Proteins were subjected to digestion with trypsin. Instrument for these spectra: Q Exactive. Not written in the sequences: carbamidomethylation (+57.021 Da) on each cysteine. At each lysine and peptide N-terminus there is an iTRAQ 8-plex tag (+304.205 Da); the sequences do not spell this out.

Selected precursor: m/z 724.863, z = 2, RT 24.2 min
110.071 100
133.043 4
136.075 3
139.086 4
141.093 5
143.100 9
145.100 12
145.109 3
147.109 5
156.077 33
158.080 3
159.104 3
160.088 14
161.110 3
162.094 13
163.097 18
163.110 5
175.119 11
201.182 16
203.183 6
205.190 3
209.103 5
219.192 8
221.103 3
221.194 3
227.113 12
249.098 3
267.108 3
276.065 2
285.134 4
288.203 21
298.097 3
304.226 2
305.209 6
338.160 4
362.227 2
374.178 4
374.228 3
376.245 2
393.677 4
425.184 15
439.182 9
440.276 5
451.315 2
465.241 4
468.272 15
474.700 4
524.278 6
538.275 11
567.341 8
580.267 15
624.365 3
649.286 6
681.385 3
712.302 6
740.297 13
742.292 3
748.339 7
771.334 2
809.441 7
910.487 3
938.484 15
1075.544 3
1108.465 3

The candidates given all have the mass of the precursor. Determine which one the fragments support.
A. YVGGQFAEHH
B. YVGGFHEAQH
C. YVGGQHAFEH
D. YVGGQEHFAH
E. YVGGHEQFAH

Final answer: D, YVGGQEHFAH. b and y ions matched: 6 for A, 5 for B, 6 for C, 11 for D and 9 for E.

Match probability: 0.99
Fragment assignments: 110.071 is Imm-H, 156.077 is y(1), 938.484 is b(6), 468.272 is b(1), 227.113 is y(2), 538.275 is b(7)(2+), 567.341 is b(2), 809.441 is b(5), 305.209 is intact tag, 209.103 is y(2)-H2O, 440.276 is a(1), 374.178 is y(3), 285.134 is int. HF, 910.487 is a(6), 681.385 is b(4), 624.365 is b(3), 249.098 is int. EH-H2O, 1075.544 is b(7), 136.075 is Imm-Y, 267.108 is int. EH